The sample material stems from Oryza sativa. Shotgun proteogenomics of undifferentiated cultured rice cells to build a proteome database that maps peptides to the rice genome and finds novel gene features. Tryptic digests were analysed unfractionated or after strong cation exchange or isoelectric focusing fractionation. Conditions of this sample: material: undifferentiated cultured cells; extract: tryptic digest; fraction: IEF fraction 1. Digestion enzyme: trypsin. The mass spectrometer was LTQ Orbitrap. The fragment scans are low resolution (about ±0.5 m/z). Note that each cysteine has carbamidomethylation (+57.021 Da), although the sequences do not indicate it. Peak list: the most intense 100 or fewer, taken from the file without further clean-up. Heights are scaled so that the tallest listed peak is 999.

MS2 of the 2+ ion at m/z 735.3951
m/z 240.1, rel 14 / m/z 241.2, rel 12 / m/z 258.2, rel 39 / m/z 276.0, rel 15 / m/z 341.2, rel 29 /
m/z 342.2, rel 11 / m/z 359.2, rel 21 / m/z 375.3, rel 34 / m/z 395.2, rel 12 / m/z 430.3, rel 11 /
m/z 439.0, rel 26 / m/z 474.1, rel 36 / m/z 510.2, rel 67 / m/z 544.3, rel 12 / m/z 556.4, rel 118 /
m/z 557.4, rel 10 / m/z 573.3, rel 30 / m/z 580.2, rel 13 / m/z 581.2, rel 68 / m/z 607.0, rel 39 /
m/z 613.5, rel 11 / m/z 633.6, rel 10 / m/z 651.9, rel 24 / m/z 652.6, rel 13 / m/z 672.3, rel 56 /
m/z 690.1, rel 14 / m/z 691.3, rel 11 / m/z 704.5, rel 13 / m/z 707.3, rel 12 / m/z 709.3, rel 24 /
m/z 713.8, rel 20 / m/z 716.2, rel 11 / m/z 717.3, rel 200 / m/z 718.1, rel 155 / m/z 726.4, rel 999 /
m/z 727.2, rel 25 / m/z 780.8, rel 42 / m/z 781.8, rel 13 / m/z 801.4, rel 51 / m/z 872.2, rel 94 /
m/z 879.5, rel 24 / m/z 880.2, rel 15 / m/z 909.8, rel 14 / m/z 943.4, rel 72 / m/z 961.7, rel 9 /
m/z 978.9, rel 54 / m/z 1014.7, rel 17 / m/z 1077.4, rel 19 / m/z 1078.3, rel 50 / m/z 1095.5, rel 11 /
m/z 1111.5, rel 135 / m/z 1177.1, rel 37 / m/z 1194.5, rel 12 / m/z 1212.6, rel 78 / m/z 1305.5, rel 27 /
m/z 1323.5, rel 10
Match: QETPAAAEVVVVEK
ID confidence: very high
Not ruled out: none in contention
Modified residues: none
Monoisotopic mass: 1468.7773 Da
Matched intensity: 68%
Source protein: Cellular retinaldehyde-binding/triple function (Os05g0429400, Q0DHZ2)
Species: Oryza sativa
Order not fixed by the main ion series: Q1-E2, P4-A5, V12-K14
Annotated peaks: 341.2 = b3-H2O | 359.2 = b3 | 375.3 = y3 | 439.0 = b4-NH3 | 474.1 = y4 | 510.2 = b5-NH3 | 556.4 = y11(2+) or y5-NH3 | 573.3 = y5 | 581.2 = b6-NH3 | 607.0 = y12(2+) | 672.3 = y6 | 726.4 = parent-H2O(2+) | 801.4 = y7 | 872.2 = y8 | 879.5 = b9-H2O | 943.4 = y9 | 1078.3 = b11-NH3 | 1111.5 = y11 | 1212.6 = y12 | 1305.5 = b13-H2O